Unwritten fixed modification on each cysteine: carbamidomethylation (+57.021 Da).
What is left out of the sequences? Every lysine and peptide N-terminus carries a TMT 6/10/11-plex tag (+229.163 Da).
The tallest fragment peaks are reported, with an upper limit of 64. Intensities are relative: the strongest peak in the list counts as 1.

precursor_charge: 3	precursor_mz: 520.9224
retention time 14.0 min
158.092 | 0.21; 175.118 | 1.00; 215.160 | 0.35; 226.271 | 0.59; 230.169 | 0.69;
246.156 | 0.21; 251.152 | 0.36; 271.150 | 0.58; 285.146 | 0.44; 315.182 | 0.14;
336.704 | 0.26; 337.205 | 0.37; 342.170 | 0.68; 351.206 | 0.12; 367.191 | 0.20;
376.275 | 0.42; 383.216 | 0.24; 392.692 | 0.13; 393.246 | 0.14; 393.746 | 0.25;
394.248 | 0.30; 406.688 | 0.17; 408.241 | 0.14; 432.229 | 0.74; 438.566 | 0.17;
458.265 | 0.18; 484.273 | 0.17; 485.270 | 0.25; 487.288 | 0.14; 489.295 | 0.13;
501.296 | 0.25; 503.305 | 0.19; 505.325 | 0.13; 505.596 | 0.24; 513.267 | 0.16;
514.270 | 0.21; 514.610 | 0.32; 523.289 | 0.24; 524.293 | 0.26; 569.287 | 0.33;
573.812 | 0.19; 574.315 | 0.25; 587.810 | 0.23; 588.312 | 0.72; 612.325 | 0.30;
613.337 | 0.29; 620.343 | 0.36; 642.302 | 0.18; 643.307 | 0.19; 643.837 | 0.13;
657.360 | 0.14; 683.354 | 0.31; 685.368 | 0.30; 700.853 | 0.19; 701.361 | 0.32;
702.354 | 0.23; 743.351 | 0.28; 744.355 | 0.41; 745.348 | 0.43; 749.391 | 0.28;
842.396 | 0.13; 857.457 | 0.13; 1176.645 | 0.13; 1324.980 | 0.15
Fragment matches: tag ion (230.169), b3++ (285.146), b4++ (342.170), y1 (376.275), b5++ (406.688), b2 (432.229), y2 (505.325), b3 (569.287), y3 (620.343), y4 (749.391)
Call: SDHNEEDEK
Match confidence: 99%
Elemental formula: C58[13C]8H103N15[15N]2O26 | Theoretical neutral mass: 1559.7469 Da | Error: -1.0 ppm | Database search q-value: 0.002 | Protein: Peroxisomal ATPase PEX1 (PEX1, O43933) | Organism: Homo sapiens | Neutral mass: 1559.745 Da | Stretches of unproven order: S1-D2

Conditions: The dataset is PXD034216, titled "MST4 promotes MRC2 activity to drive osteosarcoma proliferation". This sample is of Homo sapiens origin. Recorded for this sample: strain: SaOS-2; material: osteosarcoma cells; tmt mix: MST4 overexpression and empty vector control, three replicates each. The digestion used trypsin. The spectra come from Orbitrap Fusion, and fragmentation was by HCD.